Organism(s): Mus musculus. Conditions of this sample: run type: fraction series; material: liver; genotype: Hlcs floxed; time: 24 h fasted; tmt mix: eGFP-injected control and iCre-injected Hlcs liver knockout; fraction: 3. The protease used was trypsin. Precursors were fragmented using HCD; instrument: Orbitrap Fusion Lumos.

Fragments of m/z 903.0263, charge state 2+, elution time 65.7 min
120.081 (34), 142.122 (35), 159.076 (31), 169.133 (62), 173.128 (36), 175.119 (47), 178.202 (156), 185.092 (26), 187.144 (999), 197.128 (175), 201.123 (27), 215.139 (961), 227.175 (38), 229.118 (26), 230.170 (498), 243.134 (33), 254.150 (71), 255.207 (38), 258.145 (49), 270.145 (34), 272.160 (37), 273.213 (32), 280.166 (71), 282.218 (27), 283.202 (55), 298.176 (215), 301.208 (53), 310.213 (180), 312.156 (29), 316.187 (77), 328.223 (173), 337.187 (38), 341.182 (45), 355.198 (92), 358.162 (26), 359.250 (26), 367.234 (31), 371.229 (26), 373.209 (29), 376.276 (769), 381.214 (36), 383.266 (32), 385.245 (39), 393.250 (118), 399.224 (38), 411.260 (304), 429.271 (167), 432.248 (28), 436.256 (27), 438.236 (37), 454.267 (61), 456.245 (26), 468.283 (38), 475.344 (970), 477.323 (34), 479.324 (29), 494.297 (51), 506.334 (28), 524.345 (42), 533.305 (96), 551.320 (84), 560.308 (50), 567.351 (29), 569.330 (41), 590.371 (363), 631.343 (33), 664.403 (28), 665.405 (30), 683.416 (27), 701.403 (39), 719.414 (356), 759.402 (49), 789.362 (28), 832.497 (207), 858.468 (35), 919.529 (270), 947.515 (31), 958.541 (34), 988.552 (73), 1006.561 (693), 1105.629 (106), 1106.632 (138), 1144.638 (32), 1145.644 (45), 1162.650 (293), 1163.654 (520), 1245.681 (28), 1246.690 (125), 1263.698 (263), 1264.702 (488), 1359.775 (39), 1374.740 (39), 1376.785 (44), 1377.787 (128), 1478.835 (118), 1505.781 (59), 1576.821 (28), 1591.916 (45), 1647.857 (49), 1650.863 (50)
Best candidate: TILTLTGVSSLEDVK[TMT6plex], probability 0.99
Modified residues: a TMT 6/10/11-plex tag on K15; Elemental formula: C77[13C]4H142N17[15N]O27; Error: -0.9 ppm; Share of listed intensity explained: 70%; Cleavages seen: 13 of 14; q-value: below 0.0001; Protein: Glycerol-3-phosphate phosphatase (Pgp, Q8CHP8); Location: 276-290; Species: Mus musculus; Observed mass: 1804.038 Da; Residues whose order the peaks leave open: T1-I2
Fragment matches:
y1: 376.28
y2: 475.34
y3: 590.37
y4: 719.41
y5: 832.50
y6: 919.53
y7: 1006.56
y8: 1105.63
y9: 1162.65
y10: 1263.70
y11: 1376.79
b2: 215.14
b3: 328.22
b4: 429.27
y1-NH3: 359.25
y4-H2O: 701.40
y7-H2O: 988.55
y9-H2O: 1144.64
y10-H2O: 1245.68
b2-H2O: 197.13
b3-H2O: 310.21
b4-H2O: 411.26
b5-H2O: 524.35
a2: 187.14
int(TG): 159.08
int(SL-CO): 173.13
int(SL): 201.12
int(IL): 227.18
int(LE): 243.13
int(LTG-H2O): 254.15
int(TGV): 258.15
int(LTG): 272.16
int(TLT-H2O): 298.18
int(TLT): 316.19
int(LED): 358.16
int(LTGV): 371.23
int(TLTG): 373.21
intact tag: 230.17
y8+i: 1106.63
y9-H2O+i: 1145.64